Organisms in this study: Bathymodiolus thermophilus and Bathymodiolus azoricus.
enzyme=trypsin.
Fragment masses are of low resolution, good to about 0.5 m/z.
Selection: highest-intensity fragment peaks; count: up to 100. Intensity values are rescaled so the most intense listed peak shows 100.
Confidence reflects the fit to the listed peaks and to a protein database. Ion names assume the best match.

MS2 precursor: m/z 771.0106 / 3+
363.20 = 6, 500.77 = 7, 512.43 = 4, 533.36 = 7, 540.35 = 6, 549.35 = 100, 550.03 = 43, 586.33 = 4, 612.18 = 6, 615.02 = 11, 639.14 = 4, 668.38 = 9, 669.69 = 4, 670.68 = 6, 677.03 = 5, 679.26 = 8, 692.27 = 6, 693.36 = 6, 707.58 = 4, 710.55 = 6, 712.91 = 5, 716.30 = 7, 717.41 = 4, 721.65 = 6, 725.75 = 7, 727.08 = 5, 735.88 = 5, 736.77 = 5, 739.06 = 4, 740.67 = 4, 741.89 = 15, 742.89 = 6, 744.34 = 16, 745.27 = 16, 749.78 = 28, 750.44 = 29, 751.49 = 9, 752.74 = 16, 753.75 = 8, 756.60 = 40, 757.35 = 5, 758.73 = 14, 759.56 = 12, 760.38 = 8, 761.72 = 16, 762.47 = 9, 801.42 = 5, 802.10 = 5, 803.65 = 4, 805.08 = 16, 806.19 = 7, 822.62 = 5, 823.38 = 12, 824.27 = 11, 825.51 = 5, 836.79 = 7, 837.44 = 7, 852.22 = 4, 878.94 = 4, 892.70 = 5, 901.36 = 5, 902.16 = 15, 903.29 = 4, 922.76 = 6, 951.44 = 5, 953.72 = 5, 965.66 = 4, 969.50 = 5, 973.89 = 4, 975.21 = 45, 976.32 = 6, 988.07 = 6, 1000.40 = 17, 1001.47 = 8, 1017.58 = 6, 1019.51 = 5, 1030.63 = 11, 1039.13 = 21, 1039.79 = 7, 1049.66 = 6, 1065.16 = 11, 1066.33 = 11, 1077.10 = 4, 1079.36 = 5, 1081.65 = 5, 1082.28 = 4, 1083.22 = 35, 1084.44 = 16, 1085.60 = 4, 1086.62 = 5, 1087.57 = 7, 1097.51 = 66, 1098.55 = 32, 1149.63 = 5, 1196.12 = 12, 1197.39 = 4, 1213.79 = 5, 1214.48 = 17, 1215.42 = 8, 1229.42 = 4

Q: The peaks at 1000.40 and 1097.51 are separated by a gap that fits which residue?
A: Here the gap is 97.11, a match for proline (P) with its residue mass of 97.05.

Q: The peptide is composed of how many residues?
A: The peptide has 19 residues.

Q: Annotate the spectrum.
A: y8 (1000.40) | y9 (1097.51) | y9^2+ (549.35) | y10^2+ (615.02) | y11^2+ (679.26) | y13^2+ (801.42) | y15^2+ (901.36) | y16^2+ (975.21) | y17^2+ (1039.13) | b3 (363.20) | b5 (639.14) | b7 (823.38) | b10 (1214.48) | b18^2+ (1083.22) | b6-18 (692.27) | y8 isotope (1001.47) | y9 isotope (1098.55) | b10 isotope (1215.42)

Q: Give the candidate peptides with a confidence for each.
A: M[Oxidation]SQFEALMEMPPFEDHVEK
Match confidence: firm, 99%
Runners-up: -

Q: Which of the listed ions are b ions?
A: b3, b5, b7, b10 and b18.

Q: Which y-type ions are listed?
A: y8, y9, y10, y11, y13, y15, y16 and y17.

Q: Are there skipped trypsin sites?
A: It has none.